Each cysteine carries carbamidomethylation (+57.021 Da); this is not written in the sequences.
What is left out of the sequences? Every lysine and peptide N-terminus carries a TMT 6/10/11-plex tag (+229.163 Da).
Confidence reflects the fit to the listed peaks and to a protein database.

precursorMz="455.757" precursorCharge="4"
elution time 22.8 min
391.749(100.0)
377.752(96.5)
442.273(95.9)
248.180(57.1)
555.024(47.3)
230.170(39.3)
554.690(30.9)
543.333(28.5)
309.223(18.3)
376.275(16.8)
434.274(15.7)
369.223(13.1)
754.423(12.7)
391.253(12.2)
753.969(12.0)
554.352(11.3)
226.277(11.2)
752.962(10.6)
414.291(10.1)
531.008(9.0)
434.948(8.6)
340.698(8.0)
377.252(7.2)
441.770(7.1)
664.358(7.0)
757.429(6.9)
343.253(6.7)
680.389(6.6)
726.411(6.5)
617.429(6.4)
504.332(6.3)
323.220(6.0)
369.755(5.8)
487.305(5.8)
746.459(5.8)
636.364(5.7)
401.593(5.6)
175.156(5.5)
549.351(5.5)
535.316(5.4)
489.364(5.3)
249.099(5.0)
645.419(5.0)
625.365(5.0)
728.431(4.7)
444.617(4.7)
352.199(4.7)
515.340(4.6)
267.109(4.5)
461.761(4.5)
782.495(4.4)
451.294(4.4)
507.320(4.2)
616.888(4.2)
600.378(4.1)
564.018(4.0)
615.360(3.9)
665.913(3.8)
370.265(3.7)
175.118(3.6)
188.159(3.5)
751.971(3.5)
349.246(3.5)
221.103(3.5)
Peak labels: 376.275 is y1 +K, 504.332 is y2 +Q, 343.253 is b1 +L, 414.291 is b2 +A, 543.333 is b3 +E, 680.389 is b4 +H, 340.698 is b4(2+), 461.761 is b6(2+) +IE, 487.305 is y2-17, 615.360 is y3-17, 515.340 is a3, 230.170 is intact tag
Interpretation: LAEHIEHEQQK [90%]
Mods: only the fixed ones | Calculated monoisotopic mass: 1818.9994 Da | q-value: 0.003 | Precursor neutral mass: 1818.999 Da | Order taken from the database: I5-E6, H7-Q9

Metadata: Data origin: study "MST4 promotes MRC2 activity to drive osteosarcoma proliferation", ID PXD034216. The sample analysed here came from Homo sapiens. Sample conditions: strain: SaOS-2; material: osteosarcoma cells; tmt mix: MST4 overexpression and empty vector control, three replicates each. The proteins were cleaved with trypsin. Fragmentation: HCD; instrument: Orbitrap Fusion.